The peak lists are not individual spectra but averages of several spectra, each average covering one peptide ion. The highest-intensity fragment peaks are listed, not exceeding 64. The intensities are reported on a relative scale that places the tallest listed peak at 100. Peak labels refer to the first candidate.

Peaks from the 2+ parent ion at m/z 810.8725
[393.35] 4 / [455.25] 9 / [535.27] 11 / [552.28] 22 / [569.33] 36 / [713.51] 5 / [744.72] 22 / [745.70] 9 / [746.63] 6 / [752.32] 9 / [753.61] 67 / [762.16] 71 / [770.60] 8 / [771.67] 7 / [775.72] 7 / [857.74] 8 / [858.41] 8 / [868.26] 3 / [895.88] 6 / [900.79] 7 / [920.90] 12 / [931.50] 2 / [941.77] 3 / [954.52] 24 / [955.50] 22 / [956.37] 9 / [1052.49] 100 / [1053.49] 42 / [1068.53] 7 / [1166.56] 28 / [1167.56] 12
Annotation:
455.25 b4+
552.28 b5-NH3+
569.33 b5+
762.16 prec-H3PO4++
858.41 y7+
954.52 y9-H3PO4+
955.50 y8+
956.37 y8+ M+1
1052.49 y9+
1053.49 y9+ M+1
1068.53 y10-H3PO4+
1166.56 y10+
1167.56 y10+ M+1
Shortlist: {"INNINPPSS(ph)DINSR": 0.55, "INNINPPS(ph)SDINSR": 0.35}

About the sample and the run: Sample: Plasmodium falciparum. Fragment ions were generated by CID. Fragment m/z values are accurate only to about 0.5.